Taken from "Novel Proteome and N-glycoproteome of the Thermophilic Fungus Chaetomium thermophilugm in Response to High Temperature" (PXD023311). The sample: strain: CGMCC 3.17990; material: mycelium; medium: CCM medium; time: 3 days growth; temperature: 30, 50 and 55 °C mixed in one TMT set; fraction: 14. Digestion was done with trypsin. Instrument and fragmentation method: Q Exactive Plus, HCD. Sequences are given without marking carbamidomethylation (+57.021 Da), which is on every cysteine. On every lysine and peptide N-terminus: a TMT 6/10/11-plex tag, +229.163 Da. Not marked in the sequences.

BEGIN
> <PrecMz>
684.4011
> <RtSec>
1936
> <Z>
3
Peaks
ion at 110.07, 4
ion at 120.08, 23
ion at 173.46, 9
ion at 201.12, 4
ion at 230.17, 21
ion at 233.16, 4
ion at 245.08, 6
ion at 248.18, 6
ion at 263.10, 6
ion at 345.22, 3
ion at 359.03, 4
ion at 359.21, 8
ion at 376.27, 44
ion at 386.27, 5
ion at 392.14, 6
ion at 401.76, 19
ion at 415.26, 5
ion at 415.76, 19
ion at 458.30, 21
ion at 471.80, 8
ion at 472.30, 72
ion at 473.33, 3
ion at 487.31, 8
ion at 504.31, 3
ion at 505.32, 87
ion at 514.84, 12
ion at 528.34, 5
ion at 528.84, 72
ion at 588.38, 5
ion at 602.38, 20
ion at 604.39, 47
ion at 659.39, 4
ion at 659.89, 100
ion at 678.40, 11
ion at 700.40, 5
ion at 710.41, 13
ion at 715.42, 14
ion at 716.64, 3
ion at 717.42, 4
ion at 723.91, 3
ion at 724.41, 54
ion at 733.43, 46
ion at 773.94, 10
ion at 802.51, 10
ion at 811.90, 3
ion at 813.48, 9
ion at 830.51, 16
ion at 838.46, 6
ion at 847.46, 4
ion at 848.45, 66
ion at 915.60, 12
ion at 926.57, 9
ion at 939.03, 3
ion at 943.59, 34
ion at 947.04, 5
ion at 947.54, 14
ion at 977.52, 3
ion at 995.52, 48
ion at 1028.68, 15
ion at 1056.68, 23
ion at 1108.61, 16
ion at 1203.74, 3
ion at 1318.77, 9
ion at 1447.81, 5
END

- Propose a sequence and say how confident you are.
  RPFSILLFDEVEK
Conf.: almost certain

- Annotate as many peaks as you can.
  * 120.08 = immonium F
* 201.12 = internal SI
* 230.17 = intact tag
* 245.08 = internal DE
* 263.10 = internal FD
* 359.21 = b4^2+
* 376.27 = y1
* 386.27 = b1
* 392.14 = internal FDE
* 415.76 = b5^2+
* 472.30 = b6^2+
* 487.31 = y2-H2O
* 505.32 = y2
* 528.84 = b7^2+
* 602.38 = b8^2+
* 604.39 = y3
* 659.89 = b9^2+
* 678.40 = precursor-H2O^3+
* 700.40 = b4-NH3
* 715.42 = y4-H2O
* 717.42 = b4
* 724.41 = b10^2+
* 733.43 = y4
* 773.94 = b11^2+
* 802.51 = a5
* 813.48 = b5-NH3
* 830.51 = b5
* 838.46 = b12^2+
* 848.45 = y5
* 915.60 = a6
* 926.57 = b6-NH3
* 943.59 = b6
* 977.52 = y6-H2O
* 995.52 = y6
* 1028.68 = a7
* 1056.68 = b7
* 1108.61 = y7
* 1203.74 = b8
* 1318.77 = b9
* 1447.81 = b10

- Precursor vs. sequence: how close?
  Theoretical m/z = 684.4029, thus error = -2.6 ppm.